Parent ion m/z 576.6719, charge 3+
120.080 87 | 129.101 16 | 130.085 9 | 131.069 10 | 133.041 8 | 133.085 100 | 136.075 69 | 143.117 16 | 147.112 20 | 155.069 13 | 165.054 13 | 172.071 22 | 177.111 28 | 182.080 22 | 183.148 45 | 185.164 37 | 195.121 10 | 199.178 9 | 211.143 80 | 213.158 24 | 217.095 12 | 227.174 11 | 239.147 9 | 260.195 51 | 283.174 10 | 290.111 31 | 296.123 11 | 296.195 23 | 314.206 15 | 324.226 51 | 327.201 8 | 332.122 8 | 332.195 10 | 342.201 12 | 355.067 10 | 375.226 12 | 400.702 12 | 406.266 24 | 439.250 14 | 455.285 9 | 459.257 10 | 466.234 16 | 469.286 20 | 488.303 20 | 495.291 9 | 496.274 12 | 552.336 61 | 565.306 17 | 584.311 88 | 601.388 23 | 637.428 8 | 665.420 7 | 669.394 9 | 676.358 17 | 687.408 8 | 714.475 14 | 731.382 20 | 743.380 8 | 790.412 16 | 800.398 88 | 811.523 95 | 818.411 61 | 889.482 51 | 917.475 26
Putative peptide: [Carbamidomethyl]-RLAADFSVPLIIDIK
Confidence: likely, 65%
Neutral mass: 1726.994 Da
Peaks accounted for: 120.080 imm F, 129.101 y1-H2O, 130.085 y1-NH3, 147.112 y1, 260.195 y2, 324.226 internal-PLI, 342.201 internal-IID, 375.226 y3, 400.702 b7-H2O 2+, 406.266 y7 2+, 455.285 internal-LIID, 469.286 b4, 488.303 y4, 552.336 internal-PLIID, 584.311 b5, 601.388 y5, 665.420 internal-PLIIDI, 714.475 y6, 731.382 b6, 790.412 a7, 800.398 b7-H2O, 811.523 y7, 818.411 b7, 889.482 a8, 917.475 b8

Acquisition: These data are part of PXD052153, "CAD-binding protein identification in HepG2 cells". The sample originates from Homo sapiens. Proteolysis was carried out with trypsin. Fragmentation: HCD; instrument: Q Exactive.